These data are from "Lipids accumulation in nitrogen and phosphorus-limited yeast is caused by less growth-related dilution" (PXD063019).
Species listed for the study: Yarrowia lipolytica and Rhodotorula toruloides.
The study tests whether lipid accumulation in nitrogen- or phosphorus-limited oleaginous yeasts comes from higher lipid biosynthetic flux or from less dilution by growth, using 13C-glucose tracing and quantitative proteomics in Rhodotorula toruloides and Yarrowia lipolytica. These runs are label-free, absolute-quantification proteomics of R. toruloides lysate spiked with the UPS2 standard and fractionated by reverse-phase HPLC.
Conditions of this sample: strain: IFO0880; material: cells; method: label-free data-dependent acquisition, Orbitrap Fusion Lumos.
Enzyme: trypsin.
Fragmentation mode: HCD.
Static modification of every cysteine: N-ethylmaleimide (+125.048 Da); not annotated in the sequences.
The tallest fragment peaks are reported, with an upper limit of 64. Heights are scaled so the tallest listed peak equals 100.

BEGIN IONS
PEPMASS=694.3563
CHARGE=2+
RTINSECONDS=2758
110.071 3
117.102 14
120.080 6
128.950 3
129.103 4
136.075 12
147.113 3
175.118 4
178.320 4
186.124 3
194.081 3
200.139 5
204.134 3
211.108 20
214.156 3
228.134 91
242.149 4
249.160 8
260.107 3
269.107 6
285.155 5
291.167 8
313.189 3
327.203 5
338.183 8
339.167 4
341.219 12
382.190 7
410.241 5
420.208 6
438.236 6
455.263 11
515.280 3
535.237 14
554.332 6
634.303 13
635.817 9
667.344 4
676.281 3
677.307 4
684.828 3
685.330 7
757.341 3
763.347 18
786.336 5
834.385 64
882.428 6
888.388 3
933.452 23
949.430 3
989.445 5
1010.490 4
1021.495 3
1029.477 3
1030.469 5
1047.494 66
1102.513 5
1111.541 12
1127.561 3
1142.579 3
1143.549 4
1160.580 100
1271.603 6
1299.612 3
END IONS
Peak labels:
147.11: y1
204.13: y2
291.17: y3
420.21: y4
535.24: y5
634.30: y6
763.35: y7
834.39: y8
933.45: y9
1047.49: y10
1160.58: y11
228.13: b2
341.22: b3
455.26: b4
554.33: b5
129.10: y1-H2O
186.12: y2-H2O
1029.48: y10-H2O
1030.47: y10-NH3
1142.58: y11-H2O
1143.55: y11-NH3
1271.60: y12-NH3
635.82: y12-H2O^2+
211.11: b2-NH3
438.24: b4-NH3
200.14: a2
214.16: internal QI-CO
242.15: internal QI
285.16: internal NVA
327.20: internal INV
Top hit: VQINVAEVDESGK, confident, 99%
Monoisotopic mass: 1386.6991 Da | Cleavages seen: 11 of 12 | Protein match: 40S ribosomal protein S21 (FGENESH: predicted gene_6.340, A0A061ASF9) | Location: 32-44 | Organism: Rhodotorula toruloides